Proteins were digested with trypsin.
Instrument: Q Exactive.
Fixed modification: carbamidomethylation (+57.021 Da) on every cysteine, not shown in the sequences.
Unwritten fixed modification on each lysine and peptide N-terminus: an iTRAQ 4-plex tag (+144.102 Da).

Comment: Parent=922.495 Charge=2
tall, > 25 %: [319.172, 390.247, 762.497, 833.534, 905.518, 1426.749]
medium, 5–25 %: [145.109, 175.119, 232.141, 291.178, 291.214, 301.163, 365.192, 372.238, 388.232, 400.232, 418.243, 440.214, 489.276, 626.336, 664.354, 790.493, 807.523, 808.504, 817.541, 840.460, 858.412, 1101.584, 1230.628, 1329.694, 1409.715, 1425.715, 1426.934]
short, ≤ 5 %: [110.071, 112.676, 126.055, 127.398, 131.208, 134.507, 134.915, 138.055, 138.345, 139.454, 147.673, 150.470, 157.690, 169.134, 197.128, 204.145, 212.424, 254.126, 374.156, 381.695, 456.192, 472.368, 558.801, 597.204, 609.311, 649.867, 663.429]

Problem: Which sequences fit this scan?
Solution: SSVPVENFTIHGGLSR (99%)

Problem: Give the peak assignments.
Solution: 110.071 = imm H, 145.109 = intact tag, 169.134 = internal VP-CO, 175.119 = y1, 197.128 = internal VP, 204.145 = a1, 232.141 = b1, 291.178 = a2, 301.163 = b2-H2O, 319.172 = b2, 365.192 = internal IHGG, 390.247 = a3, 400.232 = b3-H2O, 418.243 = b3, 440.214 = internal PVEN, 489.276 = y5, 609.311 = y6-NH3, 626.336 = y6, 840.460 = y8, 1101.584 = y10, 1230.628 = y11, 1329.694 = y12, 1409.715 = y13-NH3, 1426.749 = y13

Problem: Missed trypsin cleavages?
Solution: No site was missed.

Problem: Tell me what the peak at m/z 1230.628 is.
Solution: That's y11 at m/z 1230.628, in other words the last 11 residues (ENFTIHGGLSR), charge 1+.

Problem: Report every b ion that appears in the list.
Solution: b1, b2 and b3.

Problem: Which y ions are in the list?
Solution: y1, y5, y6, y8, y10, y11, y12 and y13.